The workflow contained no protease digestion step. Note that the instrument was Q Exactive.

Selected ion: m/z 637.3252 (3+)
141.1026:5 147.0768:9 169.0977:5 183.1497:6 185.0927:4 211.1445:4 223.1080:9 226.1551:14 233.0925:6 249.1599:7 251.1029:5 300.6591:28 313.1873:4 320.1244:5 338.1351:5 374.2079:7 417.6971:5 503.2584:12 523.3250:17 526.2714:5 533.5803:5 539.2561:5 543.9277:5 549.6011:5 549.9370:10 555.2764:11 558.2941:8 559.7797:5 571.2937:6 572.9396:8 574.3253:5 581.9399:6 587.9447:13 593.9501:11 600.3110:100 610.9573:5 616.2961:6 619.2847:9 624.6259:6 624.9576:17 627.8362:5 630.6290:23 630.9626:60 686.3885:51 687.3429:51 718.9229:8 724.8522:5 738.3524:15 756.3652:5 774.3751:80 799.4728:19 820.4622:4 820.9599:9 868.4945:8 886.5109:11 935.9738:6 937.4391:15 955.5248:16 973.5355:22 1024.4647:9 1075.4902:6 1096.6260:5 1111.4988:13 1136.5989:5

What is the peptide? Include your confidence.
{"KPSPIYISSYSSPAREQ": "confident, 99%"}

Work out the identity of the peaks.
141.1026 is int PA-CO; 147.0768 is y1; 169.0977 is int PA; 183.1497 is int PI-CO; 185.0927 is int PS; 211.1445 is int PI; 223.1080 is int SY-CO; 226.1551 is b2; 233.0925 is int SY-H2O; 251.1029 is int SY; 300.6591 is y5^2; 313.1873 is b3; 320.1244 is int SSY-H2O; 338.1351 is int SSY; 374.2079 is int PIY; 503.2584 is y4; 523.3250 is b5; 558.2941 is int PSPIY; 574.3253 is int PIYIS; 600.3110 is y5; 686.3885 is b6; 687.3429 is y6; 756.3652 is y7-H2O; 774.3751 is y7; 799.4728 is b7; 868.4945 is b8-H2O; 886.5109 is b8; 937.4391 is y8; 955.5248 is b9-H2O; 973.5355 is b9; 1024.4647 is y9; 1111.4988 is y10; 1136.5989 is b10

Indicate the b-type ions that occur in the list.
b2, b3, b5, b6, b7, b8, b9 and b10.